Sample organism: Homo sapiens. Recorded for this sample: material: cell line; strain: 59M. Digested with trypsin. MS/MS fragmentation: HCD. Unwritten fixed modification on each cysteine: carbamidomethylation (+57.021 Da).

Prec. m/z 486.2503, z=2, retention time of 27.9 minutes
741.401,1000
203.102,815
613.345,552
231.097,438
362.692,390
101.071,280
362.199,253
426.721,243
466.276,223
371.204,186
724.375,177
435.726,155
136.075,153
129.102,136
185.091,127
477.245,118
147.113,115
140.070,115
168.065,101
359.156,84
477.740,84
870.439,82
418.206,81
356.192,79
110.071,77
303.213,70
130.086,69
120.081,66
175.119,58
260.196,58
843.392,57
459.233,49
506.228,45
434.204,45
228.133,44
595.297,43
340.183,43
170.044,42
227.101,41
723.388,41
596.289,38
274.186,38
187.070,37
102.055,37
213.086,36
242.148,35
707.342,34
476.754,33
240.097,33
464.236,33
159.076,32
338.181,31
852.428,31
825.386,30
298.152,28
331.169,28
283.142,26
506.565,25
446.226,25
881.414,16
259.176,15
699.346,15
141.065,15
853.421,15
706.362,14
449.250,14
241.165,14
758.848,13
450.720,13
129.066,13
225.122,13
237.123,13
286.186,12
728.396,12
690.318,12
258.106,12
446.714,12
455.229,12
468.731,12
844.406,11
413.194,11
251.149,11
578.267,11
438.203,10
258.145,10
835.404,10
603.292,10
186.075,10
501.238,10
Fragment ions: y1 +K = 147.113; y2 +R = 303.213; y3 +Y = 466.276; y4 +F = 613.345; y5 +Q = 741.401; y5²⁺ = 371.204; y6 +E = 870.439; y6²⁺ = 435.726; b2 +TE = 231.097; b3 +Q = 359.156; b4 +F = 506.228; b6 +YR = 825.386; b6²⁺ = 413.194; y1-H2O = 129.102; y1-NH3 = 130.086; y2-NH3 = 286.186; y3-NH3 = 449.250; y5-NH3 = 724.375; y5-NH3²⁺ = 362.692; y6-H2O = 852.428; y6-NH3 = 853.421; y6-H2O²⁺ = 426.721; b2-H2O = 213.086; a2 = 203.102; p-H2O²⁺ = 477.245; p-NH3²⁺ = 477.740; EQ-H2O internal = 240.097; EQ internal = 258.106; QFYR internal = 595.297; imm. Q = 101.071; imm. E = 102.055; imm. F = 120.081; imm. Y = 136.075
Plausible peptides:
1) TEQFYRK (confident, 99%)
Formula: C44H66N12O13 | Backbone bonds with an ion: 6 of 6 | Protein: Ribosomal L1 domain-containing protein 1 (RSL1D1, O76021) | Taxon: Homo sapiens | Order not fixed by the main ion series: none